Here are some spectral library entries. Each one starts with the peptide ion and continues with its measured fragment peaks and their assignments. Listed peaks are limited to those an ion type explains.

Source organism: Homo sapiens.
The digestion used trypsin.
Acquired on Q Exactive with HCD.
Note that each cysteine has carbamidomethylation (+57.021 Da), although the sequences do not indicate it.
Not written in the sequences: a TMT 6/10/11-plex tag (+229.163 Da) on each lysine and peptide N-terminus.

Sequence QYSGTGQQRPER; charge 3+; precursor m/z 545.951
* 136.076 328 "imm Y"
* 158.092 122 "y1-17"
* 175.119 999 "y1"
* 186.087 88 "int. GQ"
* 227.103 128 "int. PE"
* 230.170 551 "tag ion"
* 287.135 90 "y2-17"
* 330.234 221 "a1"
* 358.229 681 "b1"
* 383.204 120 "y3-18"
* 384.187 219 "y3-17"
* 401.214 869 "y3"
* 493.297 96 "a2"
* 521.292 439 "b2"
* 539.948 96 "parent-18^3"
* 558.279 108 "y10^2"
* 608.323 361 "b3"
* 618.319 91 "b9^2"
* 637.352 84 "a4"
* 639.813 317 "y11^2"
* 665.345 523 "b4"
* 668.347 292 "y5-17"
* 731.366 198 "b11^2"
* 738.396 99 "a5"
* 766.393 245 "b5"
* 796.406 107 "y6-17"
* 823.414 215 "b6"
* 853.427 247 "y7-17"
* 951.470 98 "b7"
* 1011.493 125 "y9-17"
* 1098.525 156 "y10-17"
* 1261.590 259 "y11-17"
Match confidence: 99%

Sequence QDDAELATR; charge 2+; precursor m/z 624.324
* 158.092 307 "y1-17"
* 159.076 173 "int. DA-28"
* 175.119 767 "y1"
* 187.071 79 "int. DA"
* 230.170 589 "tag ion"
* 259.140 292 "y2-17"
* 276.167 62 "y2"
* 314.169 42 "int. AEL"
* 330.176 150 "y3-17"
* 330.233 175 "a1"
* 347.204 54 "y3"
* 358.229 182 "b1"
* 431.140 57 "int. DDAE"
* 460.288 422 "y4"
* 473.256 278 "b2"
* 588.283 714 "b3"
* 615.319 171 "parent-18^2"
* 659.320 341 "b4"
* 660.369 736 "y6"
* 760.368 245 "a5"
* 775.395 418 "y7"
* 788.361 999 "b5"
* 872.412 62 "y8-18"
* 873.453 71 "a6"
* 890.423 185 "y8"
* 901.448 452 "b6"
* 972.489 300 "b7"
Match confidence: 99%

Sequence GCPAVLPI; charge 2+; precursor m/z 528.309
* 169.097 10 "int. PA"
* 211.144 13 "y2-18"
* 229.154 999 "y2"
* 230.170 81 "tag ion"
* 287.191 54 "b1"
* 329.127 10 "int. CPA"
* 342.239 29 "y3"
* 419.227 158 "a2"
* 447.222 606 "b2"
* 544.275 89 "b3"
* 587.317 335 "a4"
* 615.312 896 "b4"
* 686.385 438 "a5"
* 714.380 527 "b5"
* 799.468 35 "a6"
* 827.461 86 "b6"
Match confidence: 99%

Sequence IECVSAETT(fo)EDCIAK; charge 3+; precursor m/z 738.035
* 133.043 39 "imm C(cam)"
* 159.077 34 "int. SA"
* 201.087 37 "int. AE"
* 203.103 26 "int. ET-28"
* 213.087 77 "int. ET-18"
* 230.171 269 "tag ion"
* 231.098 30 "int. ET"
* 276.065 19 "int. DC"
* 288.120 32 "int. SAE"
* 315.260 38 "a1"
* 343.255 83 "b1"
* 376.276 413 "y1"
* 409.718 65 "y5-17^2"
* 447.313 999 "y2"
* 472.297 140 "b2"
* 475.168 21 "int. TT(fo)ED"
* 560.398 224 "y3"
* 604.333 56 "a3"
* 632.328 299 "b3"
* 703.402 92 "y4-17"
* 720.429 127 "y4"
* 731.397 250 "b4"
* 800.419 144 "b5-18"
* 818.429 301 "b5"
* 835.456 95 "y5"
* 861.471 36 "a6"
* 871.457 80 "b6-18"
* 889.467 214 "b6"
* 964.498 30 "y6"
* 990.512 33 "a7"
* 1018.509 226 "b7"
* 1075.531 50 "y7-18"
* 1101.548 23 "b8-18"
* 1119.555 60 "b8"
* 1492.669 45 "b11"
Match confidence: 90%